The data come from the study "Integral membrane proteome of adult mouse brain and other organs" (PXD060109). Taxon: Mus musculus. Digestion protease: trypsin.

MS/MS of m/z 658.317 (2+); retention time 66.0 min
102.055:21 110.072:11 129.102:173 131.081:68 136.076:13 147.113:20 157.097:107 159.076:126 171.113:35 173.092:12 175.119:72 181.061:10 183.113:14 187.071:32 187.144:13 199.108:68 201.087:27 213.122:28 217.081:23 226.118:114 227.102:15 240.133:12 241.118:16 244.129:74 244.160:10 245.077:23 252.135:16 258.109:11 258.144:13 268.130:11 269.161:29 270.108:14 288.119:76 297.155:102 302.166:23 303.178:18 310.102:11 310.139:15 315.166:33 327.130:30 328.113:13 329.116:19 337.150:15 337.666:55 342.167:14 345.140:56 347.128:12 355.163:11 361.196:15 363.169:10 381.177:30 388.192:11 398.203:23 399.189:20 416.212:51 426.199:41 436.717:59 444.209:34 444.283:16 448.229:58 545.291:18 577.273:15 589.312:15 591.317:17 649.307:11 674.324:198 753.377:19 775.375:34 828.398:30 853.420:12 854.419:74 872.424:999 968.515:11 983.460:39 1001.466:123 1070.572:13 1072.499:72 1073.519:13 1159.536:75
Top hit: GVSAEPTPESWR, probability 99%
Molecular formula: C57H86N16O20
Monoisotopic mass: 1314.6204 Da
Intensity explained: 80%
From protein: Long-chain fatty acid transport protein 2 (Slc27a2, O35488)
Position in protein: 200-211
Taxon: Mus musculus
Specificity: one end was not made by the enzyme
Fragment annotation: 102.055 imm(E); 129.102 a2; 131.081 SA-CO internal; 157.097 b2; 159.076 SA internal; 171.113 PT-CO internal; 173.092 AE-CO internal; 175.119 y1; 199.108 PT internal; 201.087 AE internal; 217.081 ES internal; 226.118 b3-H2O; 227.102 EP internal; 240.133 VSA-H2O internal; 244.129 b3; 258.144 VSA internal; 270.108 SAE-H2O internal; 288.119 SAE internal; 297.155 b4-H2O; 315.166 b4; 361.196 y2; 388.192 y6^2; 399.189 AEPT internal; 416.212 a5; 426.199 b5-H2O; 436.717 y7^2; 444.209 b5; 448.229 y3; 577.273 y4; 649.307 precursor-H2O^2; 674.324 y5; 775.375 y6; 854.419 y7-H2O; 872.424 y7; 983.460 y8-H2O; 1001.466 y8; 1072.499 y9; 1159.536 y10